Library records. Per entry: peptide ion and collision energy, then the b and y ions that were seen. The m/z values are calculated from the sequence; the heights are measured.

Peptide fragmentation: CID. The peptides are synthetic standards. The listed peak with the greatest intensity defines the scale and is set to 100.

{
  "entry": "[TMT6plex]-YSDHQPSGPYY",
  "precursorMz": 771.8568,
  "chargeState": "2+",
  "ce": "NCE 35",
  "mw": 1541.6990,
  "ms2": {"345.14": [2, "y2"],"393.23": [1, "b1"],"430.71": [6, "b5(2+)"],"442.20": [8, "y3"],"474.71": [4, "y8(2+)"],"479.24": [2, "b6(2+)"],"480.27": [2, "b2"],"499.22": [8, "y4"],"522.75": [3, "b7(2+)"],"551.26": [5, "b8(2+)"],"575.74": [1, "y10(2+)"],"586.25": [2, "y5"],"595.29": [17, "b3"],"599.79": [5, "b9(2+)"],"681.32": [52, "b10(2+)"],"683.30": [84, "y6"],"732.35": [26, "b4"],"811.36": [5, "y7"],"860.41": [100, "b5"],"948.42": [5, "y8"],"957.46": [2, "b6"],"1044.49": [8, "b7"],"1101.52": [15, "b8"],"1150.48": [1, "y10"]}
}

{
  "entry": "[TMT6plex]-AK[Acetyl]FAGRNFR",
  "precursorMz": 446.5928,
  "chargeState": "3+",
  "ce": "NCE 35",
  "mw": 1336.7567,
  "ms2": {"175.12": [20, "y1"],"236.16": [15, "b2(2+)"],"296.67": [4, "y4(2+)"],"301.21": [10, "b1"],"309.69": [6, "b3(2+)"],"322.19": [16, "y2"],"325.18": [4, "y5(2+)"],"345.21": [15, "b4(2+)"],"360.70": [7, "y6(2+)"],"373.72": [2, "b5(2+)"],"434.23": [11, "y7(2+)"],"436.23": [30, "y3"],"451.77": [19, "b6(2+)"],"471.31": [100, "b2"],"508.80": [53, "b7(2+)"],"519.29": [24, "y8(2+)"],"582.33": [76, "b8(2+)"],"592.33": [79, "y4"],"618.38": [66, "b3"],"649.35": [3, "y5"],"689.42": [13, "b4"],"720.39": [2, "y6"],"746.44": [8, "b5"]}
}

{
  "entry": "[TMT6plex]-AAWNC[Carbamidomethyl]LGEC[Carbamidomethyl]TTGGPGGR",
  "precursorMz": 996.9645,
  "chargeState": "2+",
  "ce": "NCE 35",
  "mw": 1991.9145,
  "ms2": {"301.21": [22, "b1"],"351.68": [2, "y8(2+)"],"372.24": [45, "b2"],"386.21": [11, "y4"],"443.24": [11, "y5"],"500.26": [20, "y6"],"558.32": [32, "b3"],"601.31": [19, "y7"],"661.28": [1, "y13(2+)"],"672.37": [42, "b4"],"702.35": [18, "y8"],"718.31": [1, "y14(2+)"],"811.35": [1, "y15(2+)"],"832.40": [49, "b5"],"846.86": [1, "y16(2+)"],"862.38": [81, "y9"],"945.48": [48, "b6"],"1002.50": [15, "b7"],"1048.45": [100, "y11"],"1131.55": [62, "b8"],"1161.53": [47, "y12"],"1291.58": [19, "b9"],"1321.56": [46, "y13"],"1392.62": [14, "b10"],"1435.61": [65, "y14"],"1493.67": [12, "b11"],"1550.69": [11, "b12"],"1607.71": [23, "b13"],"1621.68": [43, "y15"],"1692.72": [41, "y16"],"1704.77": [1, "b14"],"1761.79": [2, "b15"],"1818.81": [13, "b16"]}
}